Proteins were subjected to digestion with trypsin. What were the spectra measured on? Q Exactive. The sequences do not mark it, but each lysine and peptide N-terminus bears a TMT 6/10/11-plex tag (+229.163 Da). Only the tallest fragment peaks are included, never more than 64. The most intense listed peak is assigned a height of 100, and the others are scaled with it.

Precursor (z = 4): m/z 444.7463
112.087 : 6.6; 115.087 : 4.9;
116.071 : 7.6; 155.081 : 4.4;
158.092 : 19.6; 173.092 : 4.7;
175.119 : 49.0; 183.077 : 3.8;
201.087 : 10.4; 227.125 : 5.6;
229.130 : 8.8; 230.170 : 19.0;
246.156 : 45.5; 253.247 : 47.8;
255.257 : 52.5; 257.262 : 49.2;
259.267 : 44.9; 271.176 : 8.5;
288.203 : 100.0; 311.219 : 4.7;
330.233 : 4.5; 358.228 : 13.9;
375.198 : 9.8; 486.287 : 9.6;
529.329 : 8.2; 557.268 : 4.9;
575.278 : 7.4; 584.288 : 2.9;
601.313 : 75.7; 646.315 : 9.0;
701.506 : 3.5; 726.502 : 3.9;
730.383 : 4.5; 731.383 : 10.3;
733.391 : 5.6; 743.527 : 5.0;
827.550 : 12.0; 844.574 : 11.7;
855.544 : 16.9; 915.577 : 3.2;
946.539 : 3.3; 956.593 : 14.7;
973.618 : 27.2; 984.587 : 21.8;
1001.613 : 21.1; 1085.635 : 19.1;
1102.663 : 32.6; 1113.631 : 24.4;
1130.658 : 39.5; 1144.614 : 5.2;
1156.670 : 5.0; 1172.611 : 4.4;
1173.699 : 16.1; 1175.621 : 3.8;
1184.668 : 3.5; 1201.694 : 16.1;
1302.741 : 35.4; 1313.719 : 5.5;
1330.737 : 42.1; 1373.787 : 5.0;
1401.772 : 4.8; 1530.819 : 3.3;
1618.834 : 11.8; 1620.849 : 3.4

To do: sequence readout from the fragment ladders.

The precursor appears at m/z 444.7463 with charge 4+; its neutral mass is 1774.956 Da.

The y ladder begins at 19.018 (water plus a proton) and is read from the C-terminus:
y1 175.119: +156.101 = R
y2 246.156: +71.037 = A
y3 375.198: +129.042 = E
y5 575.278: +200.080 = a gap consistent with A + E, or C + P
y6 646.315: +71.037 = A
What is left from the last y ion to MH+: 1129.65 = a gap, not read here

b series read N-terminus first; origin at a proton (1.007):
b2 743.527: +742.520 = a gap consistent with K(+229.16) + R, after taking off the terminal +229.16
b4 1001.613: +258.086 = tentatively E + E
b5 1130.658: +129.045 = E
b6 1201.694: +71.036 = A
b7 1330.737: +129.043 = E
b8 1401.772: +71.035 = A
b9 1530.819: +129.047 = E
Remainder from the last b ion to MH+ minus water: 227.13 = a gap consistent with A + R, or L/I + N, or Q + V

Partial sequence: (742.520 Da)(258.086 Da)EAEAEAR.

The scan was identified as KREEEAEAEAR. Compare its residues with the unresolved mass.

- [+229.1629]-K[+229.1629]R: calculated 742.522, observed 742.520
- EE: calculated 258.085, observed 258.086
Calculated mass 1774.958 Da; observed 1774.956 Da.

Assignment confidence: 0.99
Peak labels: 112.087: imm R-NH3, 158.092: y1-NH3, 175.119: y1, 229.130: y2-NH3, 230.170: intact tag, 246.156: y2, 375.198: y3, 557.268: y5-H2O, 575.278: y5, 646.315: y6, 726.502: b2-NH3, 743.527: b2, 844.574: a3, 855.544: b3-NH3, 973.618: a4, 984.587: b4-NH3, 1001.613: b4, 1102.663: a5, 1113.631: b5-NH3, 1130.658: b5, 1173.699: a6, 1184.668: b6-NH3, 1201.694: b6, 1302.741: a7, 1313.719: b7-NH3, 1330.737: b7, 1373.787: a8, 1401.772: b8, 1530.819: b9